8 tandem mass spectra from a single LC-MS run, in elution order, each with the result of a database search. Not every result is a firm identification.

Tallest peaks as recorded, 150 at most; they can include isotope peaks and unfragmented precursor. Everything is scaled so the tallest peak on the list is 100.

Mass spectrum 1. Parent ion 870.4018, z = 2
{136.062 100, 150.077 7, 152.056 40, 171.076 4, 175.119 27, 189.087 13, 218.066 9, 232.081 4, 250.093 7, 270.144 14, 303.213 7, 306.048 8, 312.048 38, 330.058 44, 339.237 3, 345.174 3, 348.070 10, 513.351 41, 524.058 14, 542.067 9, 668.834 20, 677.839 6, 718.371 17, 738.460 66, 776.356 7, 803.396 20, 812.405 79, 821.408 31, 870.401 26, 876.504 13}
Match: STVGSSDNSS[Phospho]PQPLKR [favoured]; or STVGSS[Phospho]DNSSPQPLKR [outside chance]
The fragments leave the site open.
Identified fragments for the first candidate: 175.119 (y1) | 303.213 (y2) | 513.351 (y4) | 738.460 (y6) | 776.356 (y14++) | 189.087 (b2) | 345.174 (b4) | 677.839 (y13-H3PO4++) | 171.076 (b2-H2O) | 270.144 (b3-H2O) | 821.408 (precursor-H3PO4++) | 870.401 (precursor++) | 339.237 (PLK internal)

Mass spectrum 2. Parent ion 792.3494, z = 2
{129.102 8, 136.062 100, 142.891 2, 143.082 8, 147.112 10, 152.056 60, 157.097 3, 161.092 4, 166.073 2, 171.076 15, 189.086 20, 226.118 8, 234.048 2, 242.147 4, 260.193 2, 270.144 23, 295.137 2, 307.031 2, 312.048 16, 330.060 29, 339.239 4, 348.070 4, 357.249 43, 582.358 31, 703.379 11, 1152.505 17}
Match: STVGSSDNSS[Phospho]PQPLK [favoured]; or STVGSSDNS[Phospho]SPQPLK [outside chance]; or STVGSS[Phospho]DNSSPQPLK [outside chance]
The fragments leave the site open.
Protein: Doublecortin domain-containing protein 2 (DCDC2, Q9UHG0)
Identified fragments for the first candidate: 147.112 (y1) | 260.193 (y2) | 357.249 (y3) | 582.358 (y5) | 189.086 (b2) | 129.102 (y1-H2O) | 339.239 (y3-H2O) | 171.076 (b2-H2O) | 270.144 (b3-H2O) | 161.092 (a2)

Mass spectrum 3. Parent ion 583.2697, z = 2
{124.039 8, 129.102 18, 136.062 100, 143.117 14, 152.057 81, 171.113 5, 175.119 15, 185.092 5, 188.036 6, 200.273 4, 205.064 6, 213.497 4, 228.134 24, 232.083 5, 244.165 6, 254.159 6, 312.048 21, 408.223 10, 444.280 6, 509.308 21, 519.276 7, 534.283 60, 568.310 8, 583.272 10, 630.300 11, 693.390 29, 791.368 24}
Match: AVGM[Oxidation]PSPVS[Phospho]PK [probable]; or AVGM[Oxidation]PS[Phospho]PVSPK [outside chance]
The fragments leave the site open.
Share of listed intensity explained: 43%
Bond coverage: 4 of 10
Protein: AF4/FMR2 family member 4 (AFF4, Q9UHB7)
Order not shown by the fragments: A1-V2, P5-S9, P10-K11
Identified fragments for the first candidate: 244.165 (y2) | 791.368 (y7) | 171.113 (b2) | 228.134 (b3) | 129.102 (y1-H2O) | 509.308 (y5-H3PO4) | 693.390 (y7-H3PO4) | 408.223 (b5-CH4SO) | 143.117 (a2) | 534.283 (precursor-H3PO4++) | 583.272 (precursor++)

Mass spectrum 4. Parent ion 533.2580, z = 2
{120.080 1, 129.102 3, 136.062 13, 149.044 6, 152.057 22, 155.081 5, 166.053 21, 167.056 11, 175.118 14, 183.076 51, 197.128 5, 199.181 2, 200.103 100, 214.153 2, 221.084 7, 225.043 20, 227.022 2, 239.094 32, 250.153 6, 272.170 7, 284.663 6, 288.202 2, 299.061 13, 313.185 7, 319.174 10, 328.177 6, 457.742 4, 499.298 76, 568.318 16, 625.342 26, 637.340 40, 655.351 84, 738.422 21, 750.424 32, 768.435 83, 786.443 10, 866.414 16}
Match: AQISS[Phospho]PNLR [secure]
Share of listed intensity explained: 60%
Bond coverage: 5 of 8
Protein: SH3 and PX domain-containing protein 2A (SH3PXD2A, Q5TCZ1)
Order not shown by the fragments: A1-Q2, S4-S5, P6-N7
Identified fragments: 175.118 (y1) | 288.202 (y2) | 499.298 (y4) | 250.153 (y4++) | 866.414 (y7) | 200.103 (b2) | 313.185 (b3) | 568.318 (y5-H3PO4) | 284.663 (y5-H3PO4++) | 655.351 (y6-H3PO4) | 328.177 (y6-H3PO4++) | 768.435 (y7-H3PO4) | 183.076 (b2-NH3)

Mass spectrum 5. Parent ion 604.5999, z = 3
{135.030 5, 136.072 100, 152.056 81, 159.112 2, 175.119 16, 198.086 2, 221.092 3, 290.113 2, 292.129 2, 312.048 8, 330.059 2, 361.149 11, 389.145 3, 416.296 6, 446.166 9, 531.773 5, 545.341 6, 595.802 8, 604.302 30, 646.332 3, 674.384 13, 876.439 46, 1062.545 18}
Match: YS[Phospho]GAYGASVSDEELKR [probable]; or YSGAY[Phospho]GASVSDEELKR [outside chance]
The fragments leave the site open.
Share of listed intensity explained: 35%
Bond coverage: 7 of 15
Protein: MICOS complex subunit MIC19 (CHCHD3, Q9NX63)
Order not shown by the fragments: Y1-Y5, G6-A7, S8-V9, S10-D11, L14-K15
Identified fragments for the first candidate: 175.119 (y1) | 416.296 (y3) | 545.341 (y4) | 674.384 (y5) | 876.439 (y7) | 1062.545 (y9) | 531.773 (y9++) | 595.802 (y11++) | 290.113 (b3-H3PO4) | 361.149 (b4-H3PO4) | 292.129 (GAY internal)

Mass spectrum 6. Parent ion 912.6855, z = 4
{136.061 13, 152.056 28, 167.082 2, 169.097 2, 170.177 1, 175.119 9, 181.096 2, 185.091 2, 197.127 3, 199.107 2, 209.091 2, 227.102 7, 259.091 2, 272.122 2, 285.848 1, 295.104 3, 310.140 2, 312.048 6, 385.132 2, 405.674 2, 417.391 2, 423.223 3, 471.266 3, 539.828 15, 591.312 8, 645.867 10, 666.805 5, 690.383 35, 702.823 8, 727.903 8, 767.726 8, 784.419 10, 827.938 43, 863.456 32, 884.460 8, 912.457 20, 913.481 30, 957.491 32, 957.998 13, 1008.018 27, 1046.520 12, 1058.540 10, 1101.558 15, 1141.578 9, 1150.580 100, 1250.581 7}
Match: IT[Phospho]PEPAVSNTEEPSTTSTASNYPDVLTRPSLHR [probable]
Share of listed intensity explained: 68%
Bond coverage: 11 of 32
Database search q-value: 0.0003
Protein: Nuclear pore complex protein Nup153 (NUP153, P49790)
Order not shown by the fragments: I1-T2, P3-E12, P13-S14, S17-T18, N21-Y22, P23-D24, V25-H32
Identified fragments: 175.119 (y1) | 539.828 (y9++) | 645.867 (y11++) | 784.419 (y13++) | 827.938 (y14++) | 863.456 (y15++) | 957.491 (y17++) | 1008.018 (y18++) | 1058.540 (y19++) | 1150.580 (y21++) | 295.104 (b2) | 1141.578 (y21-H2O++) | 197.127 (b2-H3PO4) | 423.223 (b4-H3PO4) | 591.312 (b6-H3PO4) | 690.383 (b7-H3PO4) | 1250.581 (b12-H3PO4) | 167.082 (PS-H2O internal) | 169.097 (PA internal) | 185.091 (PS internal) | 199.107 (PE-CO internal) | 209.091 (PE-H2O internal) | 227.102 (PE internal) | 259.091 (EE internal) | 957.998 (y17++ 13C)

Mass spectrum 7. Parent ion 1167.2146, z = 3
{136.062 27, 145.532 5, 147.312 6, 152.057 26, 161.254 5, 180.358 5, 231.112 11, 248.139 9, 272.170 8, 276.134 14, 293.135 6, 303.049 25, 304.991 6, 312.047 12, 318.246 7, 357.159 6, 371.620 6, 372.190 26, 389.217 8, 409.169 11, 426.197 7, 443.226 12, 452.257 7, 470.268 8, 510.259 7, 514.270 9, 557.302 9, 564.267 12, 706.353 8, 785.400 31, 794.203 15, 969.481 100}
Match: QFIAAQNLGPASGHGTPASS[Phospho]PSSSSLPSPMSPTPR [outside chance]; or QFIAAQNLGPASGHGTPASSPSSS[Phospho]SLPSPMSPTPR [outside chance]; or QFIAAQNLGPASGHGTPASSPSSSS[Phospho]LPSPMSPTPR [outside chance]; or QFIAAQNLGPASGHGT[Phospho]PASSPSSSSLPSPMSPTPR [outside chance]
The fragments leave the site open.
Identified fragments for the first candidate: 272.170 (y2) | 470.268 (y4) | 557.302 (y5) | 785.400 (y7) | 969.481 (y9) | 276.134 (b2) | 389.217 (b3) | 452.257 (y4-H2O) | 372.190 (b3-NH3) | 443.226 (b4-NH3) | 514.270 (b5-NH3) | 248.139 (a2)

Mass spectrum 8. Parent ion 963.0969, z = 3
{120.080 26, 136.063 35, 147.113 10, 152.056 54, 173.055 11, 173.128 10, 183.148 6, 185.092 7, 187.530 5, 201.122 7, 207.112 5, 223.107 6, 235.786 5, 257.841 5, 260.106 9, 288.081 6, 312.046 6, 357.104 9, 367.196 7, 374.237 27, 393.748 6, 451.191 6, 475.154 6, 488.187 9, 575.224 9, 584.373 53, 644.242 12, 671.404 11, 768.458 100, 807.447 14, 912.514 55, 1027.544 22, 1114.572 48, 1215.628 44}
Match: MQNNSSPSIS[Phospho]PNTSFTSDGSPSPLGGIK [uncertain]; or MQNNSS[Phospho]PSISPNTSFTSDGSPSPLGGIK [outside chance]; or MQNNSSPS[Phospho]ISPNTSFTSDGSPSPLGGIK [outside chance]; or MQNNSSPSISPNTS[Phospho]FTSDGSPSPLGGIK [outside chance]
The fragments leave the site open.
Protein: 5'-3' exoribonuclease 2 (XRN2, Q9H0D6)
Identified fragments for the first candidate: 147.113 (y1) | 374.237 (y4) | 584.373 (y6) | 671.404 (y7) | 768.458 (y8) | 912.514 (y10) | 1027.544 (y11) | 1114.572 (y12) | 1215.628 (y13) | 260.106 (b2) | 488.187 (b4) | 575.224 (b5) | 644.242 (b6-H2O) | 173.055 (DG internal) | 173.128 (SI-CO internal) | 185.092 (SP internal) | 201.122 (SI internal) | 120.080 (imm F)

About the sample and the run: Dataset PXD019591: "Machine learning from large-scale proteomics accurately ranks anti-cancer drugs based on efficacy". Derived from Homo sapiens. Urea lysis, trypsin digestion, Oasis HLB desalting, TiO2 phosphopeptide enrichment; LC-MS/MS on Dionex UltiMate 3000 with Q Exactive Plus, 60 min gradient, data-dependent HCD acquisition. Sample details: material: cancer cell line. Enzyme: trypsin. Acquisition was done on Q Exactive Plus.